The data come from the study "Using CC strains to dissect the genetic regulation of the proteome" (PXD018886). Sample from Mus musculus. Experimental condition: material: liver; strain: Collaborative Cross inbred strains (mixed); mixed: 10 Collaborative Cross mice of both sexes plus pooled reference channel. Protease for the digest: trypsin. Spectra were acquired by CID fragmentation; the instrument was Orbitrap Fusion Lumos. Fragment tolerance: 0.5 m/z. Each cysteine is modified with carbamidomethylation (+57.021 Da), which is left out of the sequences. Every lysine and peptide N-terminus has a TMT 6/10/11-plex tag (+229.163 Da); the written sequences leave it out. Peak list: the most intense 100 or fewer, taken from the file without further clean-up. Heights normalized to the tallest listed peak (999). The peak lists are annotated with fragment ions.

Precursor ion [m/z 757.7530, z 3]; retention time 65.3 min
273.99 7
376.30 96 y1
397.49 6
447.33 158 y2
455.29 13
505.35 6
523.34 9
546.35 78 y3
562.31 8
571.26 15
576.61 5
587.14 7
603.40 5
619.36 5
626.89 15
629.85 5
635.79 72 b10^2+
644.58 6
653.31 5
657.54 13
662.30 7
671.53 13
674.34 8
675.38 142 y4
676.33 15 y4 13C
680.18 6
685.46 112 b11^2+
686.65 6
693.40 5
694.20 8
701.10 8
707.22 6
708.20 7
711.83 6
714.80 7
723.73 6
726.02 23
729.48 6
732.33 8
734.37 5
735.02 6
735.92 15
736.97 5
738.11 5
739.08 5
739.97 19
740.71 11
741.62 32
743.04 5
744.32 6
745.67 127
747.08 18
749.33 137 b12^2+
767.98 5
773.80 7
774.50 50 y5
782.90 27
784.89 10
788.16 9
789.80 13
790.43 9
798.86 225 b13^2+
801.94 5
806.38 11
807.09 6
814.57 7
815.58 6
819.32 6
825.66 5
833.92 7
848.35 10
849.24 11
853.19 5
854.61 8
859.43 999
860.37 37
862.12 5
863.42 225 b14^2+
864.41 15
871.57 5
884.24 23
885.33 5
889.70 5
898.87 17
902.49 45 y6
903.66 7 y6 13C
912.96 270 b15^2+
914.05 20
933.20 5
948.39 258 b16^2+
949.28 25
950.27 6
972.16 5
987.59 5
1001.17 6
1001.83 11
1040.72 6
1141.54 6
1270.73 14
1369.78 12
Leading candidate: GHVTGIDMTEVQVEVAK
P(correct): 99%
Mods: only the fixed ones; Elemental formula: C93[13C]8H169N23[15N]2O31S; Calculated mass: 2270.2346 Da; Share of listed intensity explained: 50%; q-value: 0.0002; Order taken from the database: G1-E10